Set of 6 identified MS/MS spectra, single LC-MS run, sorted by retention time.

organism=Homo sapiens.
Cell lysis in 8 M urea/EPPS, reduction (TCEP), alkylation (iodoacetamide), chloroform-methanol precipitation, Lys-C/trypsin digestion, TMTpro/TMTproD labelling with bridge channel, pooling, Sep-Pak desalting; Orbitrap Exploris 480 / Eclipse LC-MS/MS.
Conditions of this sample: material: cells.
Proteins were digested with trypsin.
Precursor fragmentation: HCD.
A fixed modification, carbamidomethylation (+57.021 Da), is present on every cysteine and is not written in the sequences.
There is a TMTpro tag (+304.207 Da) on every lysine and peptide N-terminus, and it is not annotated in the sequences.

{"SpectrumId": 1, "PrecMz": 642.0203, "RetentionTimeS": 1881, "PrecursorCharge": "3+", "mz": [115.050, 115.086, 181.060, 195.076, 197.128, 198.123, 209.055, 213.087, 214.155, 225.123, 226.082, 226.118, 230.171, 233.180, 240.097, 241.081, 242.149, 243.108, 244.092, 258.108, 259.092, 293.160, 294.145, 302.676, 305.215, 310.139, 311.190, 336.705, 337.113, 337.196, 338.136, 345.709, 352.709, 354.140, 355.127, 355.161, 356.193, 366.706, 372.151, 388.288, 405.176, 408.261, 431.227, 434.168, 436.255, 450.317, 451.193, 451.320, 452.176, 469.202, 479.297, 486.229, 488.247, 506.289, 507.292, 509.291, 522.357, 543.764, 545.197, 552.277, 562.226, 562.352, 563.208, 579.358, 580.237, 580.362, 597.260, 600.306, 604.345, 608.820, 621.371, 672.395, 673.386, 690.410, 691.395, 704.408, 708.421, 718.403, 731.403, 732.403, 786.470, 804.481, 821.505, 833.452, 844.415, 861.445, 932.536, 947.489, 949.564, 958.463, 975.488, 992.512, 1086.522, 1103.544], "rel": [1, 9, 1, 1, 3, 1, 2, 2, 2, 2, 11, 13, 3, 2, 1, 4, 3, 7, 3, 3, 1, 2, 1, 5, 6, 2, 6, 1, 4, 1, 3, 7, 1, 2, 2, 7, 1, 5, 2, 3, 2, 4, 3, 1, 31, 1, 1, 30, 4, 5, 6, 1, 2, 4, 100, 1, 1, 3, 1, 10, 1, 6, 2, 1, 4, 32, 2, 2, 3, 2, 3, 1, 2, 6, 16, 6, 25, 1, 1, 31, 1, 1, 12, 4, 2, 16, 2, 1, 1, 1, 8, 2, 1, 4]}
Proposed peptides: {"MAPQENQLQEK": 0.99}
Explained peaks: y1 = 451.320 | y2 = 580.362 | y3 = 708.421 | y4 = 821.505 | y5 = 949.564 | b1 = 436.255 | b2 = 507.292 | b3 = 604.345 | b4 = 732.403 | b5 = 861.445 | b6 = 975.488 | b7 = 1103.544 | y2-H2O = 562.352 | y3-H2O = 690.410 | y3-NH3 = 691.395 | y3-H2O 2+ = 345.709 | y4-NH3 = 804.481 | y5-NH3 = 932.536 | b5-NH3 = 844.415 | b6-NH3 = 958.463 | b7-NH3 = 1086.522 | a1 = 408.261 | a2 = 479.297 | a4 = 704.408 | a5 = 833.452 | a6 = 947.489 | int PQ-CO = 198.123 | int QL-CO = 214.155 | int EN-H2O = 226.082 | int PQ = 226.118 | int QE-H2O = 240.097 | int QL = 242.149 | int NQ = 243.108 | int EN = 244.092 | int QE = 258.108 | int QEN-H2O = 354.140 | int PQE = 355.161 | int NQL = 356.193 | int QEN = 372.151 | int PQEN = 469.202 | int PQENQ = 597.260 | cleaved tag = 305.215

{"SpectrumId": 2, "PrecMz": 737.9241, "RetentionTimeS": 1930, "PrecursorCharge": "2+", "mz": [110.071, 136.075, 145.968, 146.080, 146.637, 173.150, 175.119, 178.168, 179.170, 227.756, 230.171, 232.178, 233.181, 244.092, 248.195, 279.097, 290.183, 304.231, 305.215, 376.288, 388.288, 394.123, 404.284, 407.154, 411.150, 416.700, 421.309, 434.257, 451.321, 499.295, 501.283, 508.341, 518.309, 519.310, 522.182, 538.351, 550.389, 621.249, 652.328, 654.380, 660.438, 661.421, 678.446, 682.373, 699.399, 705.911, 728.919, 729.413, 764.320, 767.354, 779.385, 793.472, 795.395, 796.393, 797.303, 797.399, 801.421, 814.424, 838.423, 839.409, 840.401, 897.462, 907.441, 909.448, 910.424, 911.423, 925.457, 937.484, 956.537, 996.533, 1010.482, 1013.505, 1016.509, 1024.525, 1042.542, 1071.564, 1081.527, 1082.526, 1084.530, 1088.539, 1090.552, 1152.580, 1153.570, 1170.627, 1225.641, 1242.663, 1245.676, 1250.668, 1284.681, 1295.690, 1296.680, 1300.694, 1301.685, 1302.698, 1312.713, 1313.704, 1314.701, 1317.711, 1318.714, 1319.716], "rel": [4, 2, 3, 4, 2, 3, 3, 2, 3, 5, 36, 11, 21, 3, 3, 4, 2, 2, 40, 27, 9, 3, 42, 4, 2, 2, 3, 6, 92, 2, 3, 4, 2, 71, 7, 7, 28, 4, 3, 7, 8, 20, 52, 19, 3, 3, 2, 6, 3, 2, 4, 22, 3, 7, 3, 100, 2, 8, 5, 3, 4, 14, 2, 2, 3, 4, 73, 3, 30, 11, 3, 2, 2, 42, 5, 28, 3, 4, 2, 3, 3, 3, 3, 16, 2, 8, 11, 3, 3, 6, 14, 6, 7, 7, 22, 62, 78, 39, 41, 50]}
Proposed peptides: {"VDYDQVK": 0.99}
Explained peaks: y1 = 451.321 | y2 = 550.389 | y3 = 678.446 | y4 = 793.472 | y5 = 956.537 | y6 = 1071.564 | b1 = 404.284 | b2 = 519.310 | b3 = 682.373 | b4 = 797.399 | b5 = 925.457 | b6 = 1024.525 | y3-H2O = 660.438 | y3-NH3 = 661.421 | b4-H2O = 779.385 | b5-H2O = 907.441 | a1 = 376.288 | a3 = 654.380 | a5 = 897.462 | a6 = 996.533 | precursor-H2O 2+ = 728.919 | precursor-NH3 2+ = 729.413 | int DQ = 244.092 | int DY = 279.097 | int DYD = 394.123 | int YDQ = 407.154 | int DYDQ = 522.182 | imm. Y = 136.075 | cleaved tag = 305.215

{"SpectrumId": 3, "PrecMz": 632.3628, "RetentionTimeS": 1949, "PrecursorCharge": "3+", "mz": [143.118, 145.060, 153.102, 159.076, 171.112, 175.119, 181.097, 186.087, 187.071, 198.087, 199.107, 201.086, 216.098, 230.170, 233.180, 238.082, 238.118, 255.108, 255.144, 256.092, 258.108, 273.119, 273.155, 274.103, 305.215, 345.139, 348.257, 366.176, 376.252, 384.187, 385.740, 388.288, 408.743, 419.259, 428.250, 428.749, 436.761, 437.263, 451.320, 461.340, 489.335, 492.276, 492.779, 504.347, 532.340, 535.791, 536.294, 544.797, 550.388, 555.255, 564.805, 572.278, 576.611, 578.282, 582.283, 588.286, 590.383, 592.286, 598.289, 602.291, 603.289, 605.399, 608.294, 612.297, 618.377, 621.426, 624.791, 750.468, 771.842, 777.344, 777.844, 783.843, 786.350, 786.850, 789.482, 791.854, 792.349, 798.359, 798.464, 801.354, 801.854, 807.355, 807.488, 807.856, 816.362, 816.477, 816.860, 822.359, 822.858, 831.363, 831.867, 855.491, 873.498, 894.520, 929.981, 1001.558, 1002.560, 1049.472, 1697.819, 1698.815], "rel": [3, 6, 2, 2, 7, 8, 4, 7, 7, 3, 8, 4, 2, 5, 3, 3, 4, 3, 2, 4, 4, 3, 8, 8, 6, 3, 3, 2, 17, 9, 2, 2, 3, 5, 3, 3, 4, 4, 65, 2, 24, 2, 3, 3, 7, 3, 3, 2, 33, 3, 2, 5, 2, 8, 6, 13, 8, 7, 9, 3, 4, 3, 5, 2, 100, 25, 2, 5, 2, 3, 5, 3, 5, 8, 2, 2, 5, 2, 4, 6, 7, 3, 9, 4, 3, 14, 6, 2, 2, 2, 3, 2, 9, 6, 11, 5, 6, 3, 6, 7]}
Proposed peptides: {"ALEPTGQSGEAVK": 0.99}
Explained peaks: y1 = 451.320 | y2 = 550.388 | y3 = 621.426 | y4 = 750.468 | y5 = 807.488 | y6 = 894.520 | b1 = 376.252 | b2 = 489.335 | b3 = 618.377 | b5 = 816.477 | b6 = 873.498 | b7 = 1001.558 | y5-H2O = 789.482 | b5-H2O = 798.464 | b6-H2O = 855.491 | a1 = 348.257 | a2 = 461.340 | a3 = 590.383 | int AV-CO = 143.118 | int SG = 145.060 | int TG = 159.076 | int AV = 171.112 | int PT-H2O = 181.097 | int GQ = 186.087 | int GE = 187.071 | int QS-H2O = 198.087 | int PT = 199.107 | int EA = 201.086 | int QS = 216.098 | int GQS-H2O = 255.108 | int SGE-H2O = 256.092 | int GEA = 258.108 | int GQS = 273.119 | int SGE = 274.103 | int SGEA = 345.139 | int PTGQ = 384.187 | cleaved tag = 305.215

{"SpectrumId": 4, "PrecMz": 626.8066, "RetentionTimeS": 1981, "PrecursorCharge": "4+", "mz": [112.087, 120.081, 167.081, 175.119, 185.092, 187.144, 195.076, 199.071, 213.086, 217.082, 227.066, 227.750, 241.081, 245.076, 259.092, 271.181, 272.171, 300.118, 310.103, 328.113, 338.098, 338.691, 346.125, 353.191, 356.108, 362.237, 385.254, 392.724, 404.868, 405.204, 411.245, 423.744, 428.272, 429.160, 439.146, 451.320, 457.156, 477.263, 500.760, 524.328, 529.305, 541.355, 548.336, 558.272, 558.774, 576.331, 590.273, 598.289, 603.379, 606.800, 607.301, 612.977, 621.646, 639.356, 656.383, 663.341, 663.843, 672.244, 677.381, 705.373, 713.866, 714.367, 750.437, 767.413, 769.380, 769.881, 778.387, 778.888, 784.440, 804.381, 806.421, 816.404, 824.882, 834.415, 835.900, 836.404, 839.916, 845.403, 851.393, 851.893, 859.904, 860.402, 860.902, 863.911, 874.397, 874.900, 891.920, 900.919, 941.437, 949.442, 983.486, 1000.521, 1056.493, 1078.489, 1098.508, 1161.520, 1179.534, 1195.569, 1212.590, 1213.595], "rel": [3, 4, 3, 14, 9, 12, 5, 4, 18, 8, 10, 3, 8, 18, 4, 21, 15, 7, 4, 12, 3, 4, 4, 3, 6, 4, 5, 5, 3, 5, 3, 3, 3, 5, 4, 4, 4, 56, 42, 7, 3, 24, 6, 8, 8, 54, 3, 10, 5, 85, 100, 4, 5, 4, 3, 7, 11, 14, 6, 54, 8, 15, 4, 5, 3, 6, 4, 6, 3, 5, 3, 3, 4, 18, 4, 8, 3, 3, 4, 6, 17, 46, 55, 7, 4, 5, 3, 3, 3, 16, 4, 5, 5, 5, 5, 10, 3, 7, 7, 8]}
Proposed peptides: {"GDVEEDETIPDSEQDIRPR": 0.99}
Explained peaks: y1 = 175.119 | y2 = 272.171 | y3 = 428.272 | y4 = 541.355 | y4 2+ = 271.181 | y5 = 656.383 | y6 = 784.440 | y6 2+ = 392.724 | y8 = 1000.521 | y8 2+ = 500.760 | y9 2+ = 558.272 | y10 = 1212.590 | y10 2+ = 606.800 | y10 3+ = 404.868 | y11 2+ = 663.341 | y12 2+ = 713.866 | y13 2+ = 778.387 | y14 2+ = 835.900 | b1 = 362.237 | b2 = 477.263 | b3 = 576.331 | b4 = 705.373 | b5 = 834.415 | b6 = 949.442 | b7 = 1078.489 | b8 = 1179.534 | y3-NH3 = 411.245 | y4-NH3 = 524.328 | y5-NH3 = 639.356 | y6-NH3 = 767.413 | y8-NH3 = 983.486 | y9-NH3 = 1098.508 | y10-NH3 = 1195.569 | y10-NH3 2+ = 598.289 | y13-H2O 2+ = 769.380 | y13-NH3 2+ = 769.881 | b5-H2O = 816.404 | b8-H2O = 1161.520 | a3 = 548.336 | a4 = 677.381 | a5 = 806.421 | int PD-CO = 185.092 | int SE-H2O = 199.071 | int PD = 213.086 | int SE = 217.082 | int ED-H2O = 227.066 | int EE-H2O = 241.081 | int ED = 245.076 | int EE = 259.092 | int PDS = 300.118 | int DET-H2O = 328.113 | int DET = 346.125 | int PDSE = 429.160 | int PDSEQD = 672.244 | imm. R-NH3 = 112.087 | y9 2+ isotope = 558.774 | y10 2+ isotope = 607.301 | y11 2+ isotope = 663.843 | y13 2+ isotope = 778.888 | y10 isotope = 1213.595

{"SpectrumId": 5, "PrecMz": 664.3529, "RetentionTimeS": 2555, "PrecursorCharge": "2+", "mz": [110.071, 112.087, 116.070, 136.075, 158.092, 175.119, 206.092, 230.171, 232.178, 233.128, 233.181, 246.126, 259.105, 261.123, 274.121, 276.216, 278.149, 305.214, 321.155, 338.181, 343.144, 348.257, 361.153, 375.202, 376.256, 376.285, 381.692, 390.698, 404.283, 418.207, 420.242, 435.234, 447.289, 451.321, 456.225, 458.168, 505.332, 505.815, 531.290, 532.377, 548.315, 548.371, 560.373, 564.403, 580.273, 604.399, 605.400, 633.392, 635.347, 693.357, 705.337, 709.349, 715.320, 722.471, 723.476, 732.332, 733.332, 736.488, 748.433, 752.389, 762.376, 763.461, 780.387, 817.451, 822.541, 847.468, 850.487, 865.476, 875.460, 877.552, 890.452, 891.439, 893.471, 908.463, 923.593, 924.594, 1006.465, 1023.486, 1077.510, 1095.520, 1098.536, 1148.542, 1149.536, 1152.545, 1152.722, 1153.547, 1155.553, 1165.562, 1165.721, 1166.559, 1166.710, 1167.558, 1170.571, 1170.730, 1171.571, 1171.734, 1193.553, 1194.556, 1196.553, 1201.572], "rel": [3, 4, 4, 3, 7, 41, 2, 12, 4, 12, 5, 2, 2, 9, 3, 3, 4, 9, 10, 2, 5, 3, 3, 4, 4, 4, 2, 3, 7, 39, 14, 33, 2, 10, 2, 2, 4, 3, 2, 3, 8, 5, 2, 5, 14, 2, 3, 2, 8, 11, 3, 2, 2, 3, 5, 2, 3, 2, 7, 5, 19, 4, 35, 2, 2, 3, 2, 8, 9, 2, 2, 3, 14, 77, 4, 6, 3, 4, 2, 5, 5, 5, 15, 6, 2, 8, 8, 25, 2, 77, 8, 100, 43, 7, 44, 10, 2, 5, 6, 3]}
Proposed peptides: {"DCLSIPYR": 0.99}
Explained peaks: y1 = 175.119 | y2 = 338.181 | y3 = 435.234 | y4 = 548.315 | y5 = 635.347 | y6 = 748.433 | y7 = 908.463 | b1 = 420.242 | b2 = 580.273 | b3 = 693.357 | b4 = 780.387 | b5 = 893.471 | y1-NH3 = 158.092 | y2-NH3 = 321.155 | y3-NH3 = 418.207 | y4-NH3 = 531.290 | y7-H2O = 890.452 | y7-NH3 = 891.439 | b4-H2O = 762.376 | b5-H2O = 875.460 | a4 = 752.389 | a5 = 865.476 | int CLS-H2O = 343.144 | int CLS = 361.153 | imm. R-NH3 = 112.087 | imm. Y = 136.075 | cleaved tag = 305.214

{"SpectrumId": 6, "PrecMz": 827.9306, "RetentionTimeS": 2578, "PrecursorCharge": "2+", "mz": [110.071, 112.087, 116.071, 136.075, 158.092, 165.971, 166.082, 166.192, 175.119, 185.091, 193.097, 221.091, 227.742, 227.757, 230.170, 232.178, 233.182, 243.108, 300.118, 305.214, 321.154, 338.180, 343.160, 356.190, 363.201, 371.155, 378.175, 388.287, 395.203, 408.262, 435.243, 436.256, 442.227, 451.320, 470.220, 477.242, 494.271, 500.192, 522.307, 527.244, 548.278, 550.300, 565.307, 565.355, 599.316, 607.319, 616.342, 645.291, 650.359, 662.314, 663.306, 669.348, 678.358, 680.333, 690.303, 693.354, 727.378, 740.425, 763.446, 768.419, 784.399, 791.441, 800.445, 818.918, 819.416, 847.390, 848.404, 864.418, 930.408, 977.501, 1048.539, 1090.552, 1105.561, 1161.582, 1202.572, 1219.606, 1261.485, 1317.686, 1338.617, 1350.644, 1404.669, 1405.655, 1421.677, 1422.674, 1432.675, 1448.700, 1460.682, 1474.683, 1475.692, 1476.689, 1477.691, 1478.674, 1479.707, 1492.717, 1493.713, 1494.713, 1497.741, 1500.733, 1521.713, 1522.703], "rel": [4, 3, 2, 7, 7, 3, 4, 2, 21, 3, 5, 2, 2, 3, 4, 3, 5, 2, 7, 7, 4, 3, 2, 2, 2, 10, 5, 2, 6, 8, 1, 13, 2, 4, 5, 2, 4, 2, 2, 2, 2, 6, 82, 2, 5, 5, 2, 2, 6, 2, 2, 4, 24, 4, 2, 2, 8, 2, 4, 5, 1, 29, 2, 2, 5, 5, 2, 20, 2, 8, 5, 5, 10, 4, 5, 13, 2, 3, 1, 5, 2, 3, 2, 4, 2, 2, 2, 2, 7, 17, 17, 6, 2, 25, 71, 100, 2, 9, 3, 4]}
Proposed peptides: {"MNGALPSDAVGYR": 0.99}
Explained peaks: y1 = 175.119 | y2 = 338.180 | y3 = 395.203 | y4 = 494.271 | y5 = 565.307 | y6 = 680.333 | y8 = 864.418 | y9 = 977.501 | y10 = 1048.539 | y11 = 1105.561 | y12 = 1219.606 | b1 = 436.256 | b2 = 550.300 | b3 = 607.319 | b4 = 678.358 | b5 = 791.441 | b8 = 1090.552 | b9 = 1161.582 | b11 = 1317.686 | y1-NH3 = 158.092 | y2-NH3 = 321.154 | y3-NH3 = 378.175 | y4-NH3 = 477.242 | y5-NH3 = 548.278 | y6-NH3 = 663.306 | y8-NH3 = 847.390 | y12-NH3 = 1202.572 | a1 = 408.262 | a2 = 522.307 | a4 = 650.359 | a5 = 763.446 | precursor-H2O 2+ = 818.918 | precursor-NH3 2+ = 819.416 | int PS = 185.091 | int GY-CO = 193.097 | int GY = 221.091 | int NGA = 243.108 | int PSD = 300.118 | int DAVG = 343.160 | int NGAL = 356.190 | int PSDA = 371.155 | int PSDAV = 470.220 | int PSDAVG = 527.244 | imm. R-NH3 = 112.087 | imm. Y = 136.075 | cleaved tag = 305.214